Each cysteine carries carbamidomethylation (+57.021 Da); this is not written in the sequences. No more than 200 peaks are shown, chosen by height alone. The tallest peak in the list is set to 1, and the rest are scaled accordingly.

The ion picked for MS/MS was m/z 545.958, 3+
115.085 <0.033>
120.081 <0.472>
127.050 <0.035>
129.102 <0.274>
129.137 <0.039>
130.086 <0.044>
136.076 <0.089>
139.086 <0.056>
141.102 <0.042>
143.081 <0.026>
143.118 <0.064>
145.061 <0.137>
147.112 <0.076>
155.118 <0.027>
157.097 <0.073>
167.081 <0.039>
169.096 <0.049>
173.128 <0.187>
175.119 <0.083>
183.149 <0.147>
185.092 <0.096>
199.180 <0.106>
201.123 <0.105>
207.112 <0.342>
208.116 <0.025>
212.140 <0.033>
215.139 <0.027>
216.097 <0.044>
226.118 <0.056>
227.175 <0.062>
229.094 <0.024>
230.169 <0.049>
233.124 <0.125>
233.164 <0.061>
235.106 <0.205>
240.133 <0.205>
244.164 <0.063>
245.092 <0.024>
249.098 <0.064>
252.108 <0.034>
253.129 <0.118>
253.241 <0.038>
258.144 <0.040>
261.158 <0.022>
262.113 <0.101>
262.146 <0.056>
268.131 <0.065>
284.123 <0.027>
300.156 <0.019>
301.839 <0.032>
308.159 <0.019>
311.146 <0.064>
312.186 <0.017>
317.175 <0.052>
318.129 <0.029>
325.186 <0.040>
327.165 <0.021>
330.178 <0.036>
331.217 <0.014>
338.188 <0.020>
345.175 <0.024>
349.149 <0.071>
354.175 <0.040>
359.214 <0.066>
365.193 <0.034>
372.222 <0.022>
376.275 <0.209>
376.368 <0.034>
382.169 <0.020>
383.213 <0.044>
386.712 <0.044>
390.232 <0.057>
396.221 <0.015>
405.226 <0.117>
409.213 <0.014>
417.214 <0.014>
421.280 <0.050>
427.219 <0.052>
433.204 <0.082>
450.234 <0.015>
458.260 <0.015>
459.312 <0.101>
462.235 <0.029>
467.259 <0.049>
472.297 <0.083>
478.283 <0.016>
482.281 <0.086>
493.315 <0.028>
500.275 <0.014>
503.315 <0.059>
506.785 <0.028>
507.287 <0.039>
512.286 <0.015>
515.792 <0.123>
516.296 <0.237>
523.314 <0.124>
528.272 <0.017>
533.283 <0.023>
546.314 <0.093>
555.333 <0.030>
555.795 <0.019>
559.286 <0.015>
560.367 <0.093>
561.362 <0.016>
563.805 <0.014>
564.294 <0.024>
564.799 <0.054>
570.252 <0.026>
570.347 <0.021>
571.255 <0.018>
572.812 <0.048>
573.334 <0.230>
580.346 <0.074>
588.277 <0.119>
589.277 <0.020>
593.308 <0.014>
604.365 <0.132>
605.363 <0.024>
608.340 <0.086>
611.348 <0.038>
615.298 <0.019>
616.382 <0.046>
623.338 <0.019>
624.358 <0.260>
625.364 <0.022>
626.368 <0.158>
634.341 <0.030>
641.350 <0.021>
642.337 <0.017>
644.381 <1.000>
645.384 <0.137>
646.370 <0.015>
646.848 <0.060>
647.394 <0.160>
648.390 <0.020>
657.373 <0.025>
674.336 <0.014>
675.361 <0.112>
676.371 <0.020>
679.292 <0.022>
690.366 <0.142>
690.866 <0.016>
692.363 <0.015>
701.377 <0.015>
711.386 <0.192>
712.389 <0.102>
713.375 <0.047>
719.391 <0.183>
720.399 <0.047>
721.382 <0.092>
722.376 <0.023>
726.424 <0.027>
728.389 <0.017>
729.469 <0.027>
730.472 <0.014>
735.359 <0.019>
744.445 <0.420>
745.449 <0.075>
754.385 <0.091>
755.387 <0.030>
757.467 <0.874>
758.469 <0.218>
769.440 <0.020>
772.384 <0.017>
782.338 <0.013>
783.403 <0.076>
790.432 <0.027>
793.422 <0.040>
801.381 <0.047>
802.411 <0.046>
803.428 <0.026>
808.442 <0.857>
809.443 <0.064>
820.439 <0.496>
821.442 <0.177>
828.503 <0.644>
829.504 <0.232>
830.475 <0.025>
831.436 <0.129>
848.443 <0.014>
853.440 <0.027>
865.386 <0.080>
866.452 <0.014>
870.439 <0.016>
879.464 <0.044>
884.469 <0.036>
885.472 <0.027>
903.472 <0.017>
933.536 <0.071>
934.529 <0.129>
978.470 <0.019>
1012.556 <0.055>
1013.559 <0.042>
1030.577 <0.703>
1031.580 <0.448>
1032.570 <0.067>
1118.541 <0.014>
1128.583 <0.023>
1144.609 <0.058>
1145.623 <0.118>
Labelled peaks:
ion	m/z
imm(F)	120.081
b2-H2O	127.050
y1-H2O	129.102
y1-NH3	130.086
b2	145.061
y1	147.112
b3-H2O	240.133
b3	258.144
int(TDT)	318.129
int(NPL)	325.186
b4-H2O	327.165
b4	345.175
int(SFN)	349.149
y3-H2O	372.222
y3	390.232
int(PLTD)	427.219
y8-H2O 2+	458.260
int(LSFN)	462.235
y8 2+	467.259
y4	503.315
y9-H2O 2+	506.785
y9 2+	515.792
y10-H2O 2+	563.805
y10-NH3 2+	564.294
y10 2+	572.812
b6-H2O	588.277
b6-H2O 13C	589.277
y5	604.365
y5 13C	605.363
int(PLTDTL)	641.350
y6-H2O	701.377
y6	719.391
y6 13C	720.399
y7	820.439
y7 13C	821.442
y9-H2O	1012.556
y9-H2O 13C	1013.559
y9	1030.577
y9 13C	1031.580
y10	1144.609
Putative IDs:
1. GSLSFNPLTDTLKDK (0.99)
Modifications: none; Theoretical neutral mass: 1634.8516 Da; Intensity explained: 26%; Backbone bonds with an ion: 12 of 14; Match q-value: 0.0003; Source protein: Aconitate hydratase, mitochondrial (SMACR_03518, A0A8S9A201); Protein positions: 490-504; Observed mass: 1634.852 Da; Cleavage: one end was not made by the enzyme

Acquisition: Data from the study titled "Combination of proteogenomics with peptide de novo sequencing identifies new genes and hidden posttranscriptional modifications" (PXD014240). Taxon: Sordaria macrospora. Sample conditions: strain: R19027 (wild type); genotype: wild type; genome: PRJNA391581; material: mycelium; time: 7 days; medium: BMM liquid medium; method: trypsin digestion, pH 8. The protein sample was treated with trypsin for digestion.